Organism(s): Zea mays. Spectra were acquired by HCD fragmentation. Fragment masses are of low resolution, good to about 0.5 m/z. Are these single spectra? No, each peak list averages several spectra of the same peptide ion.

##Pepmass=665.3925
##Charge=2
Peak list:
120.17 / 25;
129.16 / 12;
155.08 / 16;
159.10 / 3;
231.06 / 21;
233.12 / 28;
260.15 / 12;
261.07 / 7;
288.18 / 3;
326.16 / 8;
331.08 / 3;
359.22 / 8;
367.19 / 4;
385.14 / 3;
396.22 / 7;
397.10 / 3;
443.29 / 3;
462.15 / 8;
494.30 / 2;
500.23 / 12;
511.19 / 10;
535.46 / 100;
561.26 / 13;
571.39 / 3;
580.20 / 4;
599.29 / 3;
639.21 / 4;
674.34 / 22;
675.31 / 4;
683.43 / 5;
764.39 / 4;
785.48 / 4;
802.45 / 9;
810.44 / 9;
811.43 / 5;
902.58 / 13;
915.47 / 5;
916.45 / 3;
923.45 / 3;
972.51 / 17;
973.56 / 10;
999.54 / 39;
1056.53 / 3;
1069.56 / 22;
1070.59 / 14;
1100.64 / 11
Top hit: LFPGLQDSIVLK (secure)
Modifications: none | Chemical formula: C63H104N14O17 | Calculated mass: 1328.7704 Da | Matched intensity: 58% | Residues the ladder does not order: L1-F2, D7-I9, L11-K12
Ions assigned: imm. F at 120.17, a(2) at 233.12, y(2) at 260.15, b(2) at 261.07, y(3) at 359.22, a(5) at 500.23, y(10)++ at 535.46, b(6)-NH3 at 639.21, y(6) at 674.34, y(6) iso1 at 675.31, y(7)-NH3 at 785.48, y(7) at 802.45, y(8) at 915.47, y(8) iso1 at 916.45, y(9) at 972.51, y(9) iso1 at 973.56, y(10) at 1069.56, b(10) at 1070.59